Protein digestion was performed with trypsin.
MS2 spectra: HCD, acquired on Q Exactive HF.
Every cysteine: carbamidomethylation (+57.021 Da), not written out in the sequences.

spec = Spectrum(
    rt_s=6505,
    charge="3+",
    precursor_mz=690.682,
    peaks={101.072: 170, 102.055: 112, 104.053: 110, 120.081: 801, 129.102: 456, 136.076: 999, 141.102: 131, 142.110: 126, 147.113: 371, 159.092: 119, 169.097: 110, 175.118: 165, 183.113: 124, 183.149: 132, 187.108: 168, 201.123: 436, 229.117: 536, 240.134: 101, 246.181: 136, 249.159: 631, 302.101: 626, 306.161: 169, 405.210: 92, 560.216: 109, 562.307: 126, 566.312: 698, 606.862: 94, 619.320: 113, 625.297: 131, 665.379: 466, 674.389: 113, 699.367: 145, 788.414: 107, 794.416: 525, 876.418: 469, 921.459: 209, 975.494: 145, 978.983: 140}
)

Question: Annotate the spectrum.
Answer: {"175.118": "y1 +R", "306.161": "y2 +M", "566.312": "y4 +FI", "665.379": "y5 +V", "794.416": "y6 +E", "699.367": "y11++", "921.459": "y15++", "978.983": "y16++ +D", "229.117": "b2 +LD", "975.494": "y8-H2O", "201.123": "a2", "405.210": "internal-KEF", "101.072": "immonium Q", "102.055": "immonium E", "104.053": "immonium M", "120.081": "immonium F"}

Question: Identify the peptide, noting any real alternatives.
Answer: LDSDLEKEFAQEVFIMR
Confidence: 0.90

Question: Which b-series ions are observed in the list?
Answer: b2.

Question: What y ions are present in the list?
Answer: y1, y2, y4, y5, y6, y11, y15 and y16.

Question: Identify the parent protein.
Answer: Serine/threonine-protein kinase STY46 (STY46, F4JTP5), residues 324 to 340 (shared; other genes: 2).

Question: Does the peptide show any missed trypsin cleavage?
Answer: Yes: after K7 (1 in all).